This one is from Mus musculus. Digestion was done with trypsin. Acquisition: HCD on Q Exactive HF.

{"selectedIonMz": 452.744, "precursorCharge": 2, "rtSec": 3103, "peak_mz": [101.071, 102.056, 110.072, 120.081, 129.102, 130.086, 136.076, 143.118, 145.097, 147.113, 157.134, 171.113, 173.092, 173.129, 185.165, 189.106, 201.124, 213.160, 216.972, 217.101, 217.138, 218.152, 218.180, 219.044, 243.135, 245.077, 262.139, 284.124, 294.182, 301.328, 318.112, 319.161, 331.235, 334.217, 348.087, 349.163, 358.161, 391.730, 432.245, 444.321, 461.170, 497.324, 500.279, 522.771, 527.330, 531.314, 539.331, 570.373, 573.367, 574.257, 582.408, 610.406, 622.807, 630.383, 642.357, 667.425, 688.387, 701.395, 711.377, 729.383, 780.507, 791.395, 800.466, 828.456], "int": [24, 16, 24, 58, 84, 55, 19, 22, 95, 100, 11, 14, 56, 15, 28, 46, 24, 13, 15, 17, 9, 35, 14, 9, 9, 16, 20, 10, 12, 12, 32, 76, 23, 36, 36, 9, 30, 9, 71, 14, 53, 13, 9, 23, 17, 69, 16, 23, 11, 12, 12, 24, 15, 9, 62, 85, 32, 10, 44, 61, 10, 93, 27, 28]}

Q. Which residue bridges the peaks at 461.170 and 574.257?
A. The step is 113.087; leucine or isoleucine (L/I) has residue mass 113.084 and matches it.

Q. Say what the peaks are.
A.
- y1, 147.113
- y7, 791.395
- y1-H2O, 129.102
- y1-NH3, 130.086
- b4, 461.170
- a2, 189.106
- internal-CDE, 348.087
- y2, 218.152
- y6, 688.387
- internal-DEL, 358.161
- y2-NH3, 201.124
- y3, 331.235
- b2, 217.101
- immonium E, 102.056
- y4, 444.321
- b5, 574.257
- y5, 573.367

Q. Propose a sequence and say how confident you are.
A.
  ICDELIAK: 99%
Apparently also in the isolation window: LRSIGDSVVIGDK, 3+, precursor 453.59. Ions: y2 262.139, y3 319.161, y4 432.245, b5 527.330, y5 531.314, y6 630.383, b6 642.357, b8 828.456